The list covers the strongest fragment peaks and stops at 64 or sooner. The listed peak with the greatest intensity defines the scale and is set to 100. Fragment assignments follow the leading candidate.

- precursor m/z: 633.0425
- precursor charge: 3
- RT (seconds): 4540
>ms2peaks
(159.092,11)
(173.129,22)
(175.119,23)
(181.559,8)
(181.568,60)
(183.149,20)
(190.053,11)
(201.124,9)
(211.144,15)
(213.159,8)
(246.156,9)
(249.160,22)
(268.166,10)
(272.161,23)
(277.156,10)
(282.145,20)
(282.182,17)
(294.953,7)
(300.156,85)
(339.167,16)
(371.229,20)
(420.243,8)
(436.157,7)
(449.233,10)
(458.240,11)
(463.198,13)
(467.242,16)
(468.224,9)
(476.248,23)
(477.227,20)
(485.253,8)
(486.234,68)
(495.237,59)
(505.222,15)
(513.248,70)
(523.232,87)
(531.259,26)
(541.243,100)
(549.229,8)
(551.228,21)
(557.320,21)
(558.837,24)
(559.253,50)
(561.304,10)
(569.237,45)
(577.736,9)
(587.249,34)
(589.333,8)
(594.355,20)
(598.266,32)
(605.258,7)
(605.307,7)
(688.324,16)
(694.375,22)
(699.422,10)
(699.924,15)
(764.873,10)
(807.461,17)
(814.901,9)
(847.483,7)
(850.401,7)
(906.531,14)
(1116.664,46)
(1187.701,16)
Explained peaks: 159.092 -> W immonium, 173.129 -> a2, 175.119 -> y1, 201.124 -> b2, 371.229 -> b3, 557.320 -> y4, 558.837 -> y9++, 594.355 -> y10++, 694.375 -> y5, 699.422 -> y12++, 699.924 -> y12++ iso1, 807.461 -> y6, 906.531 -> y7, 1116.664 -> y9, 1187.701 -> y10
Hits:
* SIK[+42.0106]EPIAPIVIHPVWR, 99%
Formula: C91H145N23O21
Mass error: +3.8 ppm
Bonds covered: 10 of 15
Source protein: Suppressor of yeast profilin deletion (SYP1, P25623)
Residues: 702-717
Taxon: Saccharomyces cerevisiae
Cleavage: one end was not made by the enzyme

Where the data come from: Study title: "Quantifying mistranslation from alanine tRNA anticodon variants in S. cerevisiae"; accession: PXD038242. The sample was sourced from Saccharomyces cerevisiae. Conditions of this sample: material: cells; medium: medium lacking leucine and uracil. The sample was digested using trypsin. Fragmentation by HCD; spectra measured on Orbitrap Eclipse.